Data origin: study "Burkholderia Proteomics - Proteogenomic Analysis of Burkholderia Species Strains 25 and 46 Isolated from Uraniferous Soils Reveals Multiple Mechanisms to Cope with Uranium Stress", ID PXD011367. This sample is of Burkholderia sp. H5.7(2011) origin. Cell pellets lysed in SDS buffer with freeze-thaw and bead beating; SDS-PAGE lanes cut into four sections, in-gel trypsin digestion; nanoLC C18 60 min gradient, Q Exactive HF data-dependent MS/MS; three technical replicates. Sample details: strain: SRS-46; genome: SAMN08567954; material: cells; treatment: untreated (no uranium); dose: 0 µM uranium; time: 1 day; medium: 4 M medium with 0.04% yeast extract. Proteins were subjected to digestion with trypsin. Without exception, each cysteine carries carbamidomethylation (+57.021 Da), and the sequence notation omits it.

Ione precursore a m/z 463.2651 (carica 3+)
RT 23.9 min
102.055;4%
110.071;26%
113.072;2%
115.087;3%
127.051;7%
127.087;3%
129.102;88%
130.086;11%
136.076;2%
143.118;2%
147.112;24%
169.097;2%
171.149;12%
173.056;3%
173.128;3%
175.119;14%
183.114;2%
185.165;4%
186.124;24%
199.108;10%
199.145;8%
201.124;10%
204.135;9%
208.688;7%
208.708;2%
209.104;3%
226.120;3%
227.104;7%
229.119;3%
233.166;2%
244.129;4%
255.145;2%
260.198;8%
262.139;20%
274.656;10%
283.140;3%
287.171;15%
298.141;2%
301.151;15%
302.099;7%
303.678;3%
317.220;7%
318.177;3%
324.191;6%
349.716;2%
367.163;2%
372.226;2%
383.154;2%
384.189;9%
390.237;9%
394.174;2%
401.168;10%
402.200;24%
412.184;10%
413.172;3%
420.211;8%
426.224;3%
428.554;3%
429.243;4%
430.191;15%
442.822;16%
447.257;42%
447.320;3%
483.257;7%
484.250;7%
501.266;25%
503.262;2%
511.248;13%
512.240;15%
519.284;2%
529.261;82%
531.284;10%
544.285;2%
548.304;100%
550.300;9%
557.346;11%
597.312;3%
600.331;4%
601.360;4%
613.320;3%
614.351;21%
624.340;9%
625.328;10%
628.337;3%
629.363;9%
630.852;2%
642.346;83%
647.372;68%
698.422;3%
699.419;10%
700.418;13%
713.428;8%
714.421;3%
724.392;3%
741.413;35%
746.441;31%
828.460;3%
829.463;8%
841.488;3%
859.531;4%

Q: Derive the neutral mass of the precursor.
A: Neutral mass: 1386.773 Da; formula: (m/z − 1.00728) × 3.

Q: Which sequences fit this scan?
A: KGDEVIVVTGKDK (confidence 0.99)

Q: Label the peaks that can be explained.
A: 102.055 imm E, 129.102 y1-H2O, 130.086 y1-NH3, 147.112 y1, 169.097 b2-NH3, 171.149 internal VV-CO, 173.056 internal GD, 173.128 internal VT-CO, 183.114 internal VT-H2O, 186.124 b2, 199.145 internal VV, 201.124 internal VT, 229.119 internal EV, 244.129 y2-H2O, 262.139 y2, 274.656 y5++, 283.140 b3-H2O, 287.171 internal TGK, 301.151 b3, 302.099 internal GDE, 324.191 y6++, 372.226 y3-H2O, 390.237 y3, 401.168 internal GDEV, 402.200 a4, 412.184 b4-H2O, 413.172 b4-NH3, 429.243 y4-H2O, 430.191 b4, 447.257 y4, 501.266 a5, 511.248 b5-H2O, 512.240 b5-NH3, 529.261 b5, 531.284 y5-NH3, 548.304 y5, 614.351 a6, 624.340 b6-H2O, 625.328 b6-NH3, 629.363 y6-H2O, 642.346 b6, 647.372 y6, 724.392 b7-NH3, 741.413 b7, 746.441 y7, 859.531 y8

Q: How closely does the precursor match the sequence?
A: Referenced to the computed m/z of 463.2646, the error is +1.2 ppm.

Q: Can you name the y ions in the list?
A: y1, y2, y3, y4, y5, y6, y7 and y8.

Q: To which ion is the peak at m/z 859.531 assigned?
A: It is y8 at m/z 859.531: the last 8 residues (IVVTGKDK), charge 1+.

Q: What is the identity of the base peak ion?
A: The signal at m/z 548.304 corresponds to y5, namely the last 5 residues (TGKDK), charge 1+.